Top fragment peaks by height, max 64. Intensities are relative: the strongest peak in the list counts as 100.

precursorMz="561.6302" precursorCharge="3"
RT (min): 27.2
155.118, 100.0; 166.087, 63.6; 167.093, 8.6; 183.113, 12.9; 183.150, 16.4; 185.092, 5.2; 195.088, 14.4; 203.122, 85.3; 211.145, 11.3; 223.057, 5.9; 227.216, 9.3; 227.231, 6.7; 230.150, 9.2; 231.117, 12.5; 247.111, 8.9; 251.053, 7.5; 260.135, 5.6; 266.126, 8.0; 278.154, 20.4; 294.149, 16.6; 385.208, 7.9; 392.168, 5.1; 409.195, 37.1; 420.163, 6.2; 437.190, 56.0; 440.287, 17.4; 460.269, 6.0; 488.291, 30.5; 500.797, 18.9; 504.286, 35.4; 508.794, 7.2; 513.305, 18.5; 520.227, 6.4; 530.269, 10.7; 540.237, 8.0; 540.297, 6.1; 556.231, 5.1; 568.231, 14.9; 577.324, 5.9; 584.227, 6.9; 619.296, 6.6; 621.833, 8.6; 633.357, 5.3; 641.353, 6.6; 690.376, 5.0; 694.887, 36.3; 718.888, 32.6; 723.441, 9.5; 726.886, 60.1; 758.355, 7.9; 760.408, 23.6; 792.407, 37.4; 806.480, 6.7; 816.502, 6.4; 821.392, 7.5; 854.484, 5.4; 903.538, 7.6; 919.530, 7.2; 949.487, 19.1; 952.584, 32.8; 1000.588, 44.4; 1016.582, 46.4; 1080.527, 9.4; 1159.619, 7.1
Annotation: 203.122 a2, 230.150 y2-CH4SO, 231.117 b2, 266.126 internal-AGH, 294.149 y2, 385.208 internal-PSSL, 440.287 y4-CH4SO, 460.269 y8 2+, 504.286 y4, 508.794 y9 2+, 513.305 internal-PSSLK, 540.297 prec-CH4SO 3+, 577.324 y10 2+, 641.353 y12 2+, 694.887 y14-CH4SO 2+, 726.886 y14 2+, 760.408 y15-CH4SO 2+, 792.407 y15 2+, 919.530 y8, 952.584 y9-CH4SO, 1016.582 y9
Peptide candidates:
- VMGNAGHPSSLKPIM[+15.9949]K (prob. 0.80)
- VM[+15.9949]GNAGHPSSLKPIMK (prob. 0.20)
Localization is not certain.

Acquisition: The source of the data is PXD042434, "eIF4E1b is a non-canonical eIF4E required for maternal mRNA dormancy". The origin of the sample is Danio rerio. Digestion of the proteins employed trypsin. Fragment ions were generated by HCD.